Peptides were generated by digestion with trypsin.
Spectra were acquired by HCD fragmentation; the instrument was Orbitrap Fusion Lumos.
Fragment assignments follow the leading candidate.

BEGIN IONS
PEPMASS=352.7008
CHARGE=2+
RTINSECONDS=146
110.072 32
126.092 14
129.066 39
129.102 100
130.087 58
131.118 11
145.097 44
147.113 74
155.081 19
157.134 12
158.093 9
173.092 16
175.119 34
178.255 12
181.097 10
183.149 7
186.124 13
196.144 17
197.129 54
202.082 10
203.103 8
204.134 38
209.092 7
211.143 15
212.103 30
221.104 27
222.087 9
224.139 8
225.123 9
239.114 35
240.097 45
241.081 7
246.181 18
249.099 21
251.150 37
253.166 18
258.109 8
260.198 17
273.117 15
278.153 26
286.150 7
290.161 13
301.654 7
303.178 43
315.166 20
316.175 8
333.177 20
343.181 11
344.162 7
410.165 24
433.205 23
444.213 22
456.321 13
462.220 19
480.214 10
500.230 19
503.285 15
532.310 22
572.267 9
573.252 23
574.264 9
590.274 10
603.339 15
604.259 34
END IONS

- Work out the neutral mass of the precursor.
  Neutral mass = 2 × (m/z − 1.00728) = 703.387 Da.

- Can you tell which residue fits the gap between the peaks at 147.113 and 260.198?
  The match is leucine or isoleucine (L/I): gap 113.085, residue mass 113.084.

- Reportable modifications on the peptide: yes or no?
  The answer is no.

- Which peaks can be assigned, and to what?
  129.102 -> y1-H2O; 130.087 -> y1-NH3; 145.097 -> a2; 147.113 -> y1; 155.081 -> b2-H2O; 173.092 -> b2; 260.198 -> y2; 532.310 -> y5

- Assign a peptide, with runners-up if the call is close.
  TANSALK [almost certain, 98%]

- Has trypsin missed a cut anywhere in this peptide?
  Missed cleavages: none.

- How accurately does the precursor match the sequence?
  Calculated m/z: 352.7005; error: +0.8 ppm.